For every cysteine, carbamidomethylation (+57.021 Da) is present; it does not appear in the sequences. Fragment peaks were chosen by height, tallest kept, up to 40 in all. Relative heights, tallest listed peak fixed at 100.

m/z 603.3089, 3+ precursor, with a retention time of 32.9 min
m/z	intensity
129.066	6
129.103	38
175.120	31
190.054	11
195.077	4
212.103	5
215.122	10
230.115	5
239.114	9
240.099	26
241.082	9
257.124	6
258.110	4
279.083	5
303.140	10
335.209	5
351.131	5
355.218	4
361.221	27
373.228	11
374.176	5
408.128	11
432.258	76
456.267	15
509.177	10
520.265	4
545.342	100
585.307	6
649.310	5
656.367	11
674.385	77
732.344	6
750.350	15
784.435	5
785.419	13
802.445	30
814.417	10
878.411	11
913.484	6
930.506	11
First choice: KIMM[+15.9949]ETQQQEIASVR
Match confidence: 95%
Modifications: oxidation on M4
Molecular formula: C74H130N22O26S2
Theoretical neutral mass: 1806.8968 Da
Bond coverage: 11 of 14
From protein: Synaptonemal complex protein 3 (SYCP3, Q8IZU3)
Protein positions: 214-228
Neutral mass: 1806.905 Da
Order not shown by the fragments: K1-M3, S13-V14
Annotated peaks: y1 (175.120); TQ-H2O internal (212.103); TQ internal (230.115); QE-H2O internal (240.099); QQ internal (257.124); QE internal (258.110); MM[+15.9949] internal (279.083); b3-H2O (355.218); y3 (361.221); b3 (373.228); MM[+15.9949]E internal (408.128); y4 (432.258); b4-CH4SO (456.267); MM[+15.9949]ET internal (509.177); b4 (520.265); y5 (545.342); b5-CH4SO (585.307); b5 (649.310); y6 (674.385); b6-H2O (732.344); b6 (750.350); y7-H2O (784.435); y7-NH3 (785.419); y7 (802.445); b7-CH4SO (814.417); b7 (878.411); y8-NH3 (913.484); y8 (930.506)

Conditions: Source species: Homo sapiens. Digestion: trypsin. Frag. method: HCD.